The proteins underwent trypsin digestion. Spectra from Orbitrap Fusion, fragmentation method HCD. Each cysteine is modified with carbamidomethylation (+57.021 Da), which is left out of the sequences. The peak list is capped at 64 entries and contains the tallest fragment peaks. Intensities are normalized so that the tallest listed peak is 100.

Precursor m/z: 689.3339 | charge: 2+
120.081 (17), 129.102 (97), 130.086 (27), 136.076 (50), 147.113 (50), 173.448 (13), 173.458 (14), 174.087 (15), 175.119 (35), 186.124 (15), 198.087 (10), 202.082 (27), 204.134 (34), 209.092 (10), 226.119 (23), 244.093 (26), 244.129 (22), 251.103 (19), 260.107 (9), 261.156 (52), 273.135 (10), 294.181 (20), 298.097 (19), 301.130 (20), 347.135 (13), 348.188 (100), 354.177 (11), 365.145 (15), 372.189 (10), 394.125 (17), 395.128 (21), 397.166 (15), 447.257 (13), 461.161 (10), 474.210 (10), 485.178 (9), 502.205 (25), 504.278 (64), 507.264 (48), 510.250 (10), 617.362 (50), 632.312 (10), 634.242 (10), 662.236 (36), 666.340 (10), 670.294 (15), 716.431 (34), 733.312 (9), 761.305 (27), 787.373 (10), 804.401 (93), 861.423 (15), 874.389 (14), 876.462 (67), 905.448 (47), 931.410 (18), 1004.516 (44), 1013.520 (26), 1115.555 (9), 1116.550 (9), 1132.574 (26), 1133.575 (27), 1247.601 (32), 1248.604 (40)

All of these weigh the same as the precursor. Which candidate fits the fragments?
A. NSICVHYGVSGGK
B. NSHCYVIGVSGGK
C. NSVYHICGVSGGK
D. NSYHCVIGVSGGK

NSYHCVIGVSGGK, listed as D.

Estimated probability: 0.99
Ion assignments:
y1 147.113
y2 204.134
y3 261.156
y4 348.188
y5 447.257
y6 504.278
y7 617.362
y8 716.431
y9 876.462
y10 1013.520
y10++ 507.264
y12++ 632.312
b2 202.082
b3 365.145
b4 502.205
b5 662.236
b6 761.305
b7 874.389
b8 931.410
y1-H2O 129.102
y1-NH3 130.086
y2-H2O 186.124
y3-NH3 244.129
b3-H2O 347.135
b4-NH3 485.178
a2 174.087
a4 474.210
a5 634.242
a6 733.312
int SY 251.103
int CV 260.107
int YH-CO 273.135
int HC 298.097
int YH 301.130
int HCV 397.166
int YHC 461.161
int HCVI 510.250
immonium Y 136.076
Probably mixed in: KDQVTPAGQFER/2 at m/z 688.35, with y1 175.119, b3 372.189, y7 804.401, y8 905.448, y9 1004.516, y10 1132.574, y11 1247.601